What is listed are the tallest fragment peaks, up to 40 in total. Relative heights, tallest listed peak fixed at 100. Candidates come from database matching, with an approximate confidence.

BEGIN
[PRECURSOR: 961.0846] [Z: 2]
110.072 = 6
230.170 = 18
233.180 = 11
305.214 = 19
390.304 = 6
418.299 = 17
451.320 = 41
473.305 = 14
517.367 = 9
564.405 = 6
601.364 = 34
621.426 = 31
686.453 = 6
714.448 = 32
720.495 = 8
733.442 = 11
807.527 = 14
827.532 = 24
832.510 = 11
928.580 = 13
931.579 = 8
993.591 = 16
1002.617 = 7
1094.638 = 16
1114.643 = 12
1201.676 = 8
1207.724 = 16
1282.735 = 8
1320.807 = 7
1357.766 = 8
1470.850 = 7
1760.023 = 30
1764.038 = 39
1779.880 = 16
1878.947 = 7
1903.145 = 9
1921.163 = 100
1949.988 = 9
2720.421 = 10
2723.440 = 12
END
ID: [+304.2071]-PAQILTGESVGIK[+304.2071] [near certain]
Molecular formula: C74[13C]14H151N17[15N]4O25; Calculated mass: 1920.1541 Da; Error: +0.3 ppm; Intensity explained: 65%; Bond coverage: 10 of 12; Species: Python bivittatus; Stretches of unproven order: P1-A2, G7-E8
Matched peaks: y1 = 451.320, y2 = 564.405, y3 = 621.426, y4 = 720.495, y5 = 807.527, y7 = 993.591, y8 = 1094.638, y9 = 1207.724, y10 = 1320.807, b2 = 473.305, b3 = 601.364, b4 = 714.448, b5 = 827.532, b6 = 928.580, b8 = 1114.643, b9 = 1201.676, b11 = 1357.766, b12 = 1470.850, b10-H2O = 1282.735, a4 = 686.453, parent = 1921.163, tag ion = 305.214

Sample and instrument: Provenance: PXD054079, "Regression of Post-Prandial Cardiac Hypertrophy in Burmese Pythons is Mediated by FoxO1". Biological source: Python bivittatus. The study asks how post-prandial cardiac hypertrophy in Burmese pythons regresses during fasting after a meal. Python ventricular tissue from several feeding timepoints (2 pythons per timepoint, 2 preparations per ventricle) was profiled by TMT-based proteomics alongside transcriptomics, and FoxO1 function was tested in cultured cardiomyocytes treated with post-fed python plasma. Experimental condition: material: heart ventricle tissue; mixed: pooled feeding timepoints (TMT multiplex). Cleaved with trypsin. Spectra from Q Exactive HF-X. Fragments with a clear isotope pattern were recalculated as singly charged ions.